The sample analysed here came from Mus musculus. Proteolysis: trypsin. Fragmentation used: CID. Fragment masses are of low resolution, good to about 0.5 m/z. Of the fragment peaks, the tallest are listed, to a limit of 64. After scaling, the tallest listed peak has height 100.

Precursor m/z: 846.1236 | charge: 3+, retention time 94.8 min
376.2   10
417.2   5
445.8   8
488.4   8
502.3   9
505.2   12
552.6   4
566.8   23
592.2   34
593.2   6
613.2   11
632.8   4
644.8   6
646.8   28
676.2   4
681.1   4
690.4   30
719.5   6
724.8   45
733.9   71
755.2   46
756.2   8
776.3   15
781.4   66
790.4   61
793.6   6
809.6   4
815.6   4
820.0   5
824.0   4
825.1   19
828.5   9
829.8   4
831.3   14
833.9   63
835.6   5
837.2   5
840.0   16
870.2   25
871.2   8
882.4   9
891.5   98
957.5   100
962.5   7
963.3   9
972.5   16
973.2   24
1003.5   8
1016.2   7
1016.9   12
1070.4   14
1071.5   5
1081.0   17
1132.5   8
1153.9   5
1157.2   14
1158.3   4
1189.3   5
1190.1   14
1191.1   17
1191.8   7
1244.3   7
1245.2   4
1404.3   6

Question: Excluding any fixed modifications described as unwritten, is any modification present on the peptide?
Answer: Yes, a TMT 6/10/11-plex tag on the N-terminus, a TMT 6/10/11-plex tag on K1, carbamidomethylation on C7 and a TMT 6/10/11-plex tag on K16.

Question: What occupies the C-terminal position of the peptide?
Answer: K, that is, lysine.

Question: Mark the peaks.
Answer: y1 +K(+229.16) 376.2 | y2 +E 505.2 | y3 +S 592.2 | y4 +Y 755.2 | y5 +D 870.2 | y6 +S 957.5 | y7 +I 1070.4 | y8 +S 1157.2 | y9 +S 1244.3 | y10 +C(+57.02) 1404.3 | y12^2 +IE 824.0 | b3^2 +(+229.16)-K(+229.16)VF 417.2 | b4^2 +G 445.8 | b5 +I 1003.5 | b5^2 502.3 | b6 +E 1132.5 | b6^2 566.8 | b7^2 +C(+57.02) 646.8 | b8^2 +S 690.4 | b9^2 +S 733.9 | b10^2 +I 790.4 | b11^2 +S 833.9 | b12^2 +D 891.5 | b13^2 +Y 973.2 | b14^2 +S 1016.9 | b15^2 +E 1081.0 | b9-18^2 724.8 | b10-18^2 781.4 | b11-18^2 825.1 | b12-18^2 882.4 | precursor-18^3 840.0 | y3+i 593.2 | y4+i 756.2 | y5+i 871.2 | y7+i 1071.5 | y8+i 1158.3 | y9+i 1245.2

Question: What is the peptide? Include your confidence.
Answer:
#1 (+229.16)-K(+229.16)VFGIEC(+57.02)SSISDYSEK(+229.16) 99%